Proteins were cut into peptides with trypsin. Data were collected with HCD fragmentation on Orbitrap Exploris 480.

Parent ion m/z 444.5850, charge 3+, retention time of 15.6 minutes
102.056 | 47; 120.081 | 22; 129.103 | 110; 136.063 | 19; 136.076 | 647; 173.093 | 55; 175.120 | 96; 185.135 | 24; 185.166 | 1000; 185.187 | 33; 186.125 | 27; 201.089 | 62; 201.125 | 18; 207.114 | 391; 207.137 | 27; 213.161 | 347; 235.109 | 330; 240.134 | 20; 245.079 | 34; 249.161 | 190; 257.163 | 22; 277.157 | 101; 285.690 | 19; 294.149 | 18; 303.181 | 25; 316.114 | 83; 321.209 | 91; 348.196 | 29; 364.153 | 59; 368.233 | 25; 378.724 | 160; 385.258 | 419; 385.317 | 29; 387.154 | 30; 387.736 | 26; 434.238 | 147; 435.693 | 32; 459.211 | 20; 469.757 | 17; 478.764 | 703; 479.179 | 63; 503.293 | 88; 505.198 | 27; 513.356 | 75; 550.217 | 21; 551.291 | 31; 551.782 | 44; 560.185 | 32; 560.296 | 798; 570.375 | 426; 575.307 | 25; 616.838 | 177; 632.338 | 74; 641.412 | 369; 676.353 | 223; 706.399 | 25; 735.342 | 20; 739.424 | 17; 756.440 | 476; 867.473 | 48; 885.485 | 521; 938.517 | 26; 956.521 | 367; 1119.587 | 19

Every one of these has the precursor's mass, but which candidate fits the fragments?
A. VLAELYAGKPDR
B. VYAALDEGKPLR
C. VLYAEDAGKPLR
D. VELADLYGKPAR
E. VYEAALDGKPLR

Which one? C, VLYAEDAGKPLR. Compare the matched b and y ions: 5 for A, 6 for B, 16 for C, 2 for D and 6 for E.

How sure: 99%
Fragment assignments: y(1)+ +R 175.120 | y(3)+ +PL 385.258 | y(4)+ +K 513.356 | y(5)+ +G 570.375 | y(5)++ 285.690 | y(6)+ +A 641.412 | y(6)++ 321.209 | y(7)+ +D 756.440 | y(7)++ 378.724 | y(8)+ +E 885.485 | y(9)+ +A 956.521 | y(9)++ 478.764 | y(10)+ +Y 1119.587 | y(10)++ 560.296 | y(11)++ +L 616.838 | b(2)+ +VL 213.161 | y(3)-NH3+ 368.233 | y(8)-H2O+ 867.473 | y(8)-H2O++ 434.238 | y(9)-H2O+ 938.517 | y(9)-H2O++ 469.757 | y(10)-H2O++ 551.291 | y(10)-NH3++ 551.782 | a(2)+ 185.166 | AE-CO internal 173.093 | GK internal 186.125 | AE internal 201.089 | YA-CO internal 207.114 | YA internal 235.109 | ED internal 245.079 | LY-CO internal 249.161 | AGK internal 257.163 | LY internal 277.157 | AED internal 316.114 | LYA internal 348.196 | YAE internal 364.153 | AEDA internal 387.154 | YAED internal 479.179 | imm E 102.056 | imm Y 136.076